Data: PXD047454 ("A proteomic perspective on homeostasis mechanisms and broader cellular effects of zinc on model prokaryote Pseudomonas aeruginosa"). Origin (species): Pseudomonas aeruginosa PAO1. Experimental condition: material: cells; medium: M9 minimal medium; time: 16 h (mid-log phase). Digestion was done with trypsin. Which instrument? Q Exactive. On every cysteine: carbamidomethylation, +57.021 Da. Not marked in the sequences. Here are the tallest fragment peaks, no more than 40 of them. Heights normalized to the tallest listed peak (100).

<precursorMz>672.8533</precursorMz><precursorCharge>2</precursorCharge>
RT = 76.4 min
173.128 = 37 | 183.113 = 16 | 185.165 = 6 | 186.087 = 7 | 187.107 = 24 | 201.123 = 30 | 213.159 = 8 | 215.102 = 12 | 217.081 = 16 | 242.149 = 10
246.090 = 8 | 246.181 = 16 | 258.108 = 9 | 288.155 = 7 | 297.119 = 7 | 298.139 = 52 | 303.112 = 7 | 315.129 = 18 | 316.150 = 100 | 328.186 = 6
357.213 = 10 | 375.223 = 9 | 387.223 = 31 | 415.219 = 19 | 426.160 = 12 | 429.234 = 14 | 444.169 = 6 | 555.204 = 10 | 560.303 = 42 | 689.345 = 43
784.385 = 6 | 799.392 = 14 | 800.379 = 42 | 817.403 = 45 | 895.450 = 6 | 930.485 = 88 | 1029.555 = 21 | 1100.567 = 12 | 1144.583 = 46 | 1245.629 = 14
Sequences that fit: {"VTDVLQEGQEVK": 0.99}
Calculated monoisotopic mass: 1343.6933 Da
Precursor mass error: -0.9 ppm
Share of listed intensity explained: 93%
Cleavages seen: 9 of 11
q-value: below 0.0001
Protein match: Polyribonucleotide nucleotidyltransferase (pnp, Q9HV59)
Location: 663-674
Taxon: Pseudomonas aeruginosa
Precursor neutral mass: 1343.692 Da
Assigned peaks: 173.128 a(2), 183.113 b(2)-H2O, 185.165 internal VL-CO, 186.087 internal GQ, 187.107 internal DV-CO, 201.123 b(2), 213.159 internal VL, 215.102 internal DV, 217.081 internal TD, 242.149 internal LQ, 246.181 y(2), 258.108 internal QE, 288.155 a(3), 297.119 internal QEG-H2O, 298.139 b(3)-H2O, 315.129 internal QEG, 316.150 b(3), 328.186 internal DVL, 357.213 y(3)-H2O, 375.223 y(3), 387.223 a(4), 415.219 b(4), 429.234 internal TDVL, 444.169 internal EGQE, 560.303 y(5), 689.345 y(6), 799.392 y(7)-H2O, 800.379 y(7)-NH3, 817.403 y(7), 930.485 y(8), 1029.555 y(9), 1144.583 y(10), 1245.629 y(11)